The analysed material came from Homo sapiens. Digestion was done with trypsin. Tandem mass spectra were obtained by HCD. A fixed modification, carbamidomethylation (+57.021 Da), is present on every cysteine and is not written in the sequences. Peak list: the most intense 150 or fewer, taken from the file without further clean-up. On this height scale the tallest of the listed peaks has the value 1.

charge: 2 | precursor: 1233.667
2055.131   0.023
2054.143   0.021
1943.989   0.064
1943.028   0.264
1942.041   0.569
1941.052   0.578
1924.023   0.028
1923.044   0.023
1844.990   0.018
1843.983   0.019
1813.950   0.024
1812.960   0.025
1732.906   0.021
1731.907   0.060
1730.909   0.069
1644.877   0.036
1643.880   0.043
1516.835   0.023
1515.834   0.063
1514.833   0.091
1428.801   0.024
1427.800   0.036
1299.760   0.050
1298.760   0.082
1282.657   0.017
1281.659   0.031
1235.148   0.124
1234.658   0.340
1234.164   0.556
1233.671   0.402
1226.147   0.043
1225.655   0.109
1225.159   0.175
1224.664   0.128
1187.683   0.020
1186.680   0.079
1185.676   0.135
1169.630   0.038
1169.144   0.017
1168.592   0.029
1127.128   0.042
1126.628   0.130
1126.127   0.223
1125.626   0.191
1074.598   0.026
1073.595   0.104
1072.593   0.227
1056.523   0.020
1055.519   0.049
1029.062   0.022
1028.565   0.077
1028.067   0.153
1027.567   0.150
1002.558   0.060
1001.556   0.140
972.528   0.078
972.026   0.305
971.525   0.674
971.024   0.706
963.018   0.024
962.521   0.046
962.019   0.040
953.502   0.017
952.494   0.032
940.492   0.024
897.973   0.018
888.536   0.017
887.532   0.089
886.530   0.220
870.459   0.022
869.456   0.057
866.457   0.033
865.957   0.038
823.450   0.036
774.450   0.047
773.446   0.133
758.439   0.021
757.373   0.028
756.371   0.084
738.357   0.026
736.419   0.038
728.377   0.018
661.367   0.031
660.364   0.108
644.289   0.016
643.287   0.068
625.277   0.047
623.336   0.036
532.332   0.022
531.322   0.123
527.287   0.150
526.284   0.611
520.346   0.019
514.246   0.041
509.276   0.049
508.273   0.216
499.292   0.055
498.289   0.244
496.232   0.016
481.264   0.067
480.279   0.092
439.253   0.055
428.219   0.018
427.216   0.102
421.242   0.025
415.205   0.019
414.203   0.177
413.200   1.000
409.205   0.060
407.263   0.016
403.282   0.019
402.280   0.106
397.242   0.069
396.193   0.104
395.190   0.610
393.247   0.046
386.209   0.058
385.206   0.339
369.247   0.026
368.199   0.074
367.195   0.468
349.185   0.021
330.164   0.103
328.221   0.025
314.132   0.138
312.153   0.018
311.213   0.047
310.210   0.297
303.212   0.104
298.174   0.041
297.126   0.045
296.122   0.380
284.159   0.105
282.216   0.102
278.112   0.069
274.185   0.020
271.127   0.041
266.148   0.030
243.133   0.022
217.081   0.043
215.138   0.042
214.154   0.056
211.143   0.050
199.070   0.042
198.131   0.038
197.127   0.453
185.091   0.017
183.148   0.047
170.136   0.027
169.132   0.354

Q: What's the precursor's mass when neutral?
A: It comes to 2465.319 Da, via (m/z − 1.00728) × 2.

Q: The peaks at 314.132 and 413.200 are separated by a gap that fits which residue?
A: With a residue mass of 99.068, valine (V) matches the gap of 99.068.

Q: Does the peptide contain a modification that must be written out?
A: No, none to report.

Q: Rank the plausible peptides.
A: ESPVIPLSESELLADILEEVRK
Confidence in the match: secure, 99%
Competing matches: none

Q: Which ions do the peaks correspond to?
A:
  169.132 PV-CO internal
  170.136 PV-CO internal isotope
  183.148 IP-CO internal
  185.091 SP internal
  197.127 PV internal
  198.131 PV internal isotope
  199.070 b2-H2O
  211.143 IP internal
  215.138 EL-CO internal
  217.081 b2
  243.133 EL internal
  266.148 SPV-H2O internal
  284.159 SPV internal
  296.122 b3-H2O
  297.126 b3-H2O isotope
  298.174 PLS internal
  303.212 y2
  310.210 PVI internal
  311.213 PVI internal isotope
  312.153 LSE-H2O internal
  314.132 b3
  330.164 LSE internal
  385.206 a4
  386.209 a4 isotope
  395.190 b4-H2O
  396.193 b4-H2O isotope
  397.242 SPVI internal
  402.280 y3
  403.282 y3 isotope
  407.263 PVIP internal
  413.200 b4
  414.203 b4 isotope
  415.205 b4 2nd isotope
  427.216 PLSE internal
  428.219 PLSE internal isotope
  498.289 a5
  499.292 a5 isotope
  508.273 b5-H2O
  509.276 b5-H2O isotope
  514.246 PLSES internal
  520.346 PVIPL internal
  526.284 b5
  527.287 b5 isotope
  531.322 y4
  623.336 b6
  643.287 PLSESE internal
  644.289 PLSESE internal isotope
  660.364 y5
  661.367 y5 isotope
  736.419 b7
  773.446 y6
  774.450 y6 isotope
  823.450 b8
  865.957 y15 2+
  866.457 y15 2+ isotope
  886.530 y7
  887.532 y7 isotope
  888.536 y7 2nd isotope
  952.494 b9
  953.502 b9 isotope
  962.019 y17-H2O 2+
  962.521 y17-H2O 2+ isotope
  963.018 y17-H2O 2+ 2nd isotope
  971.024 y17 2+
  971.525 y17 2+ isotope
  972.026 y17 2+ 2nd isotope
  972.528 y17 2+ 3rd isotope
  1001.556 y8
  1002.558 y8 isotope
  1027.567 y18 2+
  1028.067 y18 2+ isotope
  1028.565 y18 2+ 2nd isotope
  1029.062 y18 2+ 3rd isotope
  1072.593 y9
  1073.595 y9 isotope
  1074.598 y9 2nd isotope
  1125.626 y20 2+
  1126.127 y20 2+ isotope
  1126.628 y20 2+ 2nd isotope
  1127.128 y20 2+ 3rd isotope
  1169.144 y21 2+
  1185.676 y10
  1186.680 y10 isotope
  1187.683 y10 2nd isotope
  1224.664 parent-H2O 2+
  1225.159 parent-H2O 2+ isotope
  1225.655 parent-H2O 2+ 2nd isotope
  1226.147 parent-H2O 2+ 3rd isotope
  1233.671 parent 2+
  1234.164 parent 2+ isotope
  1234.658 parent 2+ 2nd isotope
  1281.659 b12
  1282.657 b12 isotope
  1298.760 y11
  1299.760 y11 isotope
  1427.800 y12
  1428.801 y12 isotope
  1514.833 y13
  1515.834 y13 isotope
  1516.835 y13 2nd isotope
  1643.880 y14
  1644.877 y14 isotope
  1730.909 y15
  1731.907 y15 isotope
  1732.906 y15 2nd isotope
  1843.983 y16
  1844.990 y16 isotope
  1923.044 y17-H2O
  1924.023 y17-NH3
  1941.052 y17
  1942.041 y17 isotope

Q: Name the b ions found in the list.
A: b2, b3, b4, b5, b6, b7, b8, b9 and b12.

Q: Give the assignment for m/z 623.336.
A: The ion at m/z 623.336 is b6, corresponding to the first 6 residues (ESPVIP), charge 1+.